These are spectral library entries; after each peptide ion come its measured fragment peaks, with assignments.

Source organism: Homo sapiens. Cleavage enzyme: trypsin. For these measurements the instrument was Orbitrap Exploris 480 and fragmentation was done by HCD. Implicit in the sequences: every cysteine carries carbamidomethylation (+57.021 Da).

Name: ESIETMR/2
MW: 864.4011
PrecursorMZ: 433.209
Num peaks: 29
110.071 4
120.081 4
129.103 10
130.087 3
147.114 7
154.387 4
171.077 14
173.130 8
175.119 15 y1
189.088 11 a2
199.072 9 b2-H2O
217.082 8 b2
243.134 6 internal-IE
284.164 8
294.147 8
306.160 14 y2
312.157 7 b3-H2O
325.173 5 y5^2
332.198 5
338.834 4
366.709 4
407.207 50 y3
518.236 26 y4-H2O
536.250 100 y4
649.336 29 y5
650.329 8
736.373 10 y6
747.194 3
753.385 5
Probability correct: 99%

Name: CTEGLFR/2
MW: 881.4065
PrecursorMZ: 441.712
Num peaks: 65
110.072 4
111.576 4
116.017 7
120.081 19 imm(F)
122.480 4
129.103 11
133.043 41 a1
136.076 19
143.082 8
147.114 9
153.067 5
161.038 4
169.135 6
171.078 18
175.119 23 y1
178.065 5
183.114 10
189.070 17
201.124 21
216.081 7
217.065 9
217.133 10
227.678 7
229.118 13
234.091 33 a2
244.076 10 b2-H2O
244.131 5
256.638 4
262.086 14 b2
294.182 30
305.162 7 y2-NH3
322.190 22 y2
373.121 8 b3-H2O
383.206 4
385.714 12
387.203 11
393.699 14
409.210 11
411.188 11
432.708 12 parent-H2O^2
451.266 9
492.294 85 y4
508.276 9
530.313 6
535.328 5
564.362 5
590.274 11
596.303 6
603.324 16 y5-H2O
603.444 4
621.338 100 y5
636.315 5
637.318 12
652.335 20
653.335 60
673.365 6
689.339 8
704.375 7 y6-H2O
722.387 43 y6
732.371 9
750.353 14
767.359 17
768.360 77
770.391 7
784.389 17
Probability correct: 99%

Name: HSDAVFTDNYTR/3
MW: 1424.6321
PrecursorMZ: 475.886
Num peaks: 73
110.071 21 imm(H)
120.081 70 imm(F)
120.091 4
129.102 5
136.076 7 imm(Y)
144.726 2
147.113 5
156.077 7
171.114 3
172.115 13
173.130 3
175.120 11 y1
183.113 3
201.124 79
216.098 4
217.082 5
217.137 84
221.128 3
225.098 6 b2
227.114 6
227.665 3
228.134 4
229.118 10
245.132 14
262.153 2
274.106 3 internal-SDA
276.168 8 y2
324.181 3
340.125 5 b3
359.181 3
375.234 9
393.149 3 b4-H2O
400.712 3
405.699 2
408.222 4
411.163 27 b4
430.169 2
439.231 9 y3
464.217 4
464.865 2
467.261 3
469.879 4 parent-H2O^3
470.212 5 parent-NH3^3
482.234 14 a5
490.260 7
492.221 5 b5-H2O
510.231 53 b5
522.353 2
536.246 4 y4-NH3
537.263 8
553.273 27 y4
591.309 17
629.304 4 a6
647.346 3
651.276 5 y5-NH3
657.298 13 b6
666.315 5
668.298 35 y5
687.344 8
688.324 11
689.337 4
705.352 100
723.331 71
723.492 3
724.325 17
749.357 8
751.330 4 y6-H2O
752.329 7 y6-NH3
769.345 30 y6
818.437 16
836.382 23
898.408 5 y7-H2O
916.413 8 y7
Probability correct: 99%

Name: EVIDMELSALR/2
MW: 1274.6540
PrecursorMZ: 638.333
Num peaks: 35
110.071 13
120.081 21
126.879 6
129.102 10
136.076 8
141.102 8
142.751 6
143.118 8
159.092 8
171.114 7
175.119 13 y1
183.112 14
198.833 6
201.123 61 a2
211.108 12 b2-H2O
227.677 10
229.118 48 b2
296.828 7
376.124 7
411.225 8
413.700 6
439.217 15 b4-H2O
446.273 22 y4
482.098 8
559.355 29 y5
618.256 7
688.398 39 y6
689.417 8
691.368 8
736.883 7
804.893 9
819.441 45 y7
916.453 9 y8-H2O
934.466 100 y8
1047.550 52 y9
Probability correct: 99%